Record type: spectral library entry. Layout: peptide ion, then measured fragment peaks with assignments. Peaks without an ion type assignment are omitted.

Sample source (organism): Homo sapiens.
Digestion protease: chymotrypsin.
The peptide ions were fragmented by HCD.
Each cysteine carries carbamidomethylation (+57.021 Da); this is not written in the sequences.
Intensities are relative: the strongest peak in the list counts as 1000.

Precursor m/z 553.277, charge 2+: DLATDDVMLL
104.053  296 [Imm-M]
132.102  717 [y1+]
173.092  44 [int AT]
201.124  1000 [a2+]
217.137  132 [int ML-CO]
229.119  457 [b2+]
245.132  126 [int ML]
245.186  633 [y2+]
300.156  192 [b3+]
330.131  137 [int DDV]
332.110  173 [int TDD]
346.144  92 [int DVM]
376.228  44 [y3+]
401.204  123 [b4+]
403.147  181 [int ATDD]
431.178  110 [int TDDV]
459.229  49 [int DVML]
461.171  97 [int DDVM]
498.220  77 [b5-H2O+]
516.232  110 [b5+]
613.248  130 [b6-H2O+]
631.259  295 [b6+]
702.332  142 [a7+]
712.316  383 [b7-H2O+]
730.327  641 [b7+]
833.373  42 [a8+]
843.357  206 [b8-H2O+]
861.368  237 [b8+]
Match probability: 0.99

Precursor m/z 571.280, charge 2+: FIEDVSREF
120.081  301 [Imm-F]
166.087  23 [y1+]
215.139  28 [int IE-CO]
233.165  668 [a2+]
243.134  26 [int IE]
245.077  11 [int ED]
261.160  153 [b2+]
277.119  28 [y2-H2O+]
390.203  14 [b3+]
451.231  26 [y3+]
505.231  22 [b4+]
538.263  151 [y4+]
637.332  192 [y5+]
752.359  279 [y6+]
847.432  11 [b7+]
863.391  95 [y7-H2O+]
881.402  1000 [y7+]
976.476  12 [b8+]
994.486  79 [y8+]
Match probability: 0.99

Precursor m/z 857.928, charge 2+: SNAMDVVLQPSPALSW
159.092  67 [Imm-W]
169.098  69 [int PA]
185.093  44 [int PS]
185.165  124 [int VL-CO]
201.124  56 [int LS]
202.083  89 [b2+]
205.098  288 [y1+]
213.160  63 [int VL]
256.130  47 [int SPA]
273.120  169 [b3+]
282.182  156 [int PAL]
292.130  469 [y2+]
341.219  47 [int VLQ]
353.183  165 [int PSPA]
369.214  139 [int SPAL]
405.215  49 [y3+]
432.156  43 [int NAMD]
438.273  64 [int VLQP]
466.268  227 [int PSPAL]
501.178  109 [b5-H2O+]
502.162  56 [b5-NH3+]
519.188  161 [b5+]
553.300  209 [int PSPALS]
573.305  596 [y5+]
590.262  60 [a6+]
600.246  122 [b6-H2O+]
601.231  109 [b6-NH3+]
618.257  313 [b6+]
660.337  61 [y6+]
699.315  90 [b7-H2O+]
700.300  129 [b7-NH3+]
717.326  251 [b7+]
739.380  109 [y7-H2O+]
757.390  1000 [y7+]
812.399  46 [b8-H2O+]
813.384  76 [b8-NH3+]
830.410  156 [b8+]
867.438  202 [y8-H2O+]
885.448  192 [y8+]
941.444  51 [b9-NH3+]
958.469  188 [b9+]
998.533  59 [y9+]
1097.602  53 [y10+]
Match probability: 0.99